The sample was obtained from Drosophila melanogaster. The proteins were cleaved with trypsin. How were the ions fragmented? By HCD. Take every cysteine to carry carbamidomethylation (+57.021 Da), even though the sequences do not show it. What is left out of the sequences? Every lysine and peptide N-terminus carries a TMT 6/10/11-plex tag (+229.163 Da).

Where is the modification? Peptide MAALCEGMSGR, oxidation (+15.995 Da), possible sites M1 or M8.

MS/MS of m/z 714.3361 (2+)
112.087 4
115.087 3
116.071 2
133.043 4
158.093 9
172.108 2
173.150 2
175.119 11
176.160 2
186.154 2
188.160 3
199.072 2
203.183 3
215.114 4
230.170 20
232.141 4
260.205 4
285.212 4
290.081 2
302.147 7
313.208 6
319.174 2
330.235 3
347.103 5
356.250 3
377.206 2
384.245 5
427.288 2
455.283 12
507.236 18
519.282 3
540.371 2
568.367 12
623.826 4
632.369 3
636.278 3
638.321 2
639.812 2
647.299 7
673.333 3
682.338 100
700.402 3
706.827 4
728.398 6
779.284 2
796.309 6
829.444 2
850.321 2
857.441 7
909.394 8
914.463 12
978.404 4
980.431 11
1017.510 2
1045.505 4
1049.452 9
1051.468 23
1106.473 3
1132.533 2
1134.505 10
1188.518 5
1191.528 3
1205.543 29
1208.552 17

M[Oxidation]AALCEGMSGR, modified at M1. Checked against y5 at 507.236, y9 at 980.431 and y10 at 1051.468: M1 fits, no fit for M8.

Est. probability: 99%
Marked peaks: 112.087 is R-NH3 immonium, 133.043 is C(cam) immonium, 158.093 is y1-NH3, 175.119 is y1, 215.114 is y2-NH3, 230.170 is tag ion, 232.141 is y2, 302.147 is y3-NH3, 319.174 is y3, 347.103 is int(CEG), 377.206 is b1, 384.245 is b2-CH4SO, 455.283 is b3-CH4SO, 507.236 is y5, 519.282 is b3, 568.367 is b4-CH4SO, 632.369 is b4, 636.278 is y6, 682.338 is precursor-CH4SO++, 728.398 is b5-CH4SO, 779.284 is y7-NH3, 796.309 is y7, 857.441 is b6-CH4SO, 909.394 is y8, 914.463 is b7-CH4SO, 980.431 is y9, 1045.505 is b8-CH4SO, 1051.468 is y10, 1132.533 is b9-CH4SO